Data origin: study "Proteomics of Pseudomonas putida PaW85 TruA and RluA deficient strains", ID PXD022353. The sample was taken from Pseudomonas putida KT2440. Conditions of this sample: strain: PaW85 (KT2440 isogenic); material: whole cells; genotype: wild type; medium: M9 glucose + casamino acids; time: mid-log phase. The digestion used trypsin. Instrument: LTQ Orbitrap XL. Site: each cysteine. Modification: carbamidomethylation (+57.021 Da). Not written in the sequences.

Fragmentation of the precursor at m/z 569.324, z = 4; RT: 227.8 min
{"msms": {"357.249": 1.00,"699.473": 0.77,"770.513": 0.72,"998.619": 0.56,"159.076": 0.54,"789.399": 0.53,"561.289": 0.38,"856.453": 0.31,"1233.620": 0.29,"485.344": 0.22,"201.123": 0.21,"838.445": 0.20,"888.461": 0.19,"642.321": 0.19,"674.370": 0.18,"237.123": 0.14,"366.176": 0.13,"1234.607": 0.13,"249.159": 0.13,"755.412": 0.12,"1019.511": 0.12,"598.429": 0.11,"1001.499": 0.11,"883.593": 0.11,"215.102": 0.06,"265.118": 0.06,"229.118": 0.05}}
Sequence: SAYIDHLLTYVDLATLKPLK [90%]
Modified residues: none; Elemental formula: C107H172N24O30; Matched intensity: 62%; Bond coverage: 8 of 19; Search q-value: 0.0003; Source protein: phosphomannomutase (cpsG, Q88LZ9); Protein positions: 155-174; Organism: Pseudomonas putida; Observed mass: 2273.267 Da; Order taken from the database: S1-A2, Y3-V11, P18-K20
Matched peaks:
b2+ 159.076
internal ID-CO 201.123
internal VD 215.102
internal ID 229.118
internal TY-CO 237.123
internal TY 265.118
y3+ 357.249
internal IDH 366.176
y4+ 485.344
y5+ 598.429
y6+ 699.473
y7+ 770.513
y8+ 883.593
y9+ 998.619